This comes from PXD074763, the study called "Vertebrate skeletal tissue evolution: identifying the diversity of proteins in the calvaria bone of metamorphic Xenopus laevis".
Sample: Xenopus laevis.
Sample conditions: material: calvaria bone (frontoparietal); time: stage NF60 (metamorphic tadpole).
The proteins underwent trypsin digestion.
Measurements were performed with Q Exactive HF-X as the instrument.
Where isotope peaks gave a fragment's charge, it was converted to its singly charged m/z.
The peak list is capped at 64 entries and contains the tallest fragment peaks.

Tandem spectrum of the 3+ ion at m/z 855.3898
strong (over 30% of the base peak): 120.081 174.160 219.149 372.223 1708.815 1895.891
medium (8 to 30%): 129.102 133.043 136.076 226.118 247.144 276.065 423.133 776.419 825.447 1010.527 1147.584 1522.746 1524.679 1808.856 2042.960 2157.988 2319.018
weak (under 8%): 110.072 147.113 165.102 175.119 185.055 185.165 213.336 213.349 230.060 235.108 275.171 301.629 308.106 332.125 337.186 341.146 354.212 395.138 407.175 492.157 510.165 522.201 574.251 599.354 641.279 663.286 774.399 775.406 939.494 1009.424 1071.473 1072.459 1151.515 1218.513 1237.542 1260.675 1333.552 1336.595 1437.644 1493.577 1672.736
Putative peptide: VFC(cam)DFSTGETC(cam)IHANPENIPQK [very strong]
Chemical formula: C110H166N30O37S2
Precursor error: +0.2 ppm
Backbone bonds with an ion: 14 of 21
Observed mass: 2563.148 Da
Fragment ions: H immonium = 110.072, F immonium = 120.081, y1-H2O = 129.102, C(cam) immonium = 133.043, y1 = 147.113, a2 = 219.149, internal-PQ = 226.118, internal-FS = 235.108, b2 = 247.144, y2 = 275.171, internal-C(cam)D = 276.065, internal-FC(cam) = 308.106, internal-NPE = 341.146, y3-H2O = 354.212, y3 = 372.223, b3 = 407.175, internal-FC(cam)D = 423.133, internal-C(cam)DFS = 510.165, b4 = 522.201, y5 = 599.354, y7 = 825.447, y8 = 939.494, y9 = 1010.527, y10 = 1147.584, y11 = 1260.675, y16 = 1808.856, y17 = 1895.891, y18 = 2042.960, y19 = 2157.988